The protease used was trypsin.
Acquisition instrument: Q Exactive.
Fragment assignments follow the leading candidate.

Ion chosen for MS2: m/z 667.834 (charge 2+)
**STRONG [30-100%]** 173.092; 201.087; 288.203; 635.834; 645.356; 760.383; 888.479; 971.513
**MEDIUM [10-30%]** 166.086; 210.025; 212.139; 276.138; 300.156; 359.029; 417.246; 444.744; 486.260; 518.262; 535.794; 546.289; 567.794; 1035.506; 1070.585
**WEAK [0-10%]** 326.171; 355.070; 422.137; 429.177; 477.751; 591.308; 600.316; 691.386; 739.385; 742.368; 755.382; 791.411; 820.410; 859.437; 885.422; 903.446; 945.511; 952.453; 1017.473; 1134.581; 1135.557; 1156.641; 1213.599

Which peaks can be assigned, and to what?
288.203 y2, 417.246 y3, 546.289 y4, 645.356 y5, 760.383 y6, 888.479 y7, 444.744 y7++, 1035.506 y8, 518.262 y8++, 1134.581 y9, 567.794 y9++, 201.087 b2, 300.156 b3, 742.368 y6-H2O, 971.513 y8-CH4SO, 486.260 y8-CH4SO++, 1070.585 y9-CH4SO, 535.794 y9-CH4SO++, 429.177 b4-H2O, 173.092 a2, 635.834 parent-CH4SO++, 276.138 int. M[+15.9949]K

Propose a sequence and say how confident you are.
* AEVM[+15.9949]KDVEELR: almost certain